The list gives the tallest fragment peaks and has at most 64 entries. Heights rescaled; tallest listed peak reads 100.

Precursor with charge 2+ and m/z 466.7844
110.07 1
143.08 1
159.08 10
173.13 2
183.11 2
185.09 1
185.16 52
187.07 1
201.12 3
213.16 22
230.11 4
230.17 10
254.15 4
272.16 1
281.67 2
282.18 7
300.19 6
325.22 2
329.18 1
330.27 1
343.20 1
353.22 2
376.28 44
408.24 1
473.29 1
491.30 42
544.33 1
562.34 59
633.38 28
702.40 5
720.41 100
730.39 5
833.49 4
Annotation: 720.41 is y5, 562.34 is y3, 185.16 is a2, 376.28 is y1, 491.30 is y2, 633.38 is y4, 213.16 is b2, 159.08 is int SA, 230.17 is tag ion, 282.18 is b3-H2O, 300.19 is b3, 702.40 is y5-H2O, 833.49 is y6, 230.11 is int SAA, 254.15 is int LSA-H2O, 201.12 is int LS, 353.22 is b4-H2O, 183.11 is int LS-H2O, 173.13 is int LS-CO, 272.16 is int LSA, 143.08 is int AA, 408.24 is y6-H2O^2, 343.20 is int LSAA, 544.33 is y3-H2O, 187.07 is int AD, 473.29 is y2-H2O
Candidate sequences:
1. VLSAADK(tmt) (confidence 99%)
Modified residues: a TMT 6/10/11-plex tag on K7
Calculated monoisotopic mass: 931.5541 Da
Bond coverage: 6 of 6
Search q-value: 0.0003
Observed mass: 931.554 Da

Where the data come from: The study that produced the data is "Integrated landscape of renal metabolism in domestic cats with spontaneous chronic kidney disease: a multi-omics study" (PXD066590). This one is from Felis catus. Recorded for this sample: material: kidney medulla. Digest: trypsin. The peptides were measured on Orbitrap Fusion Lumos.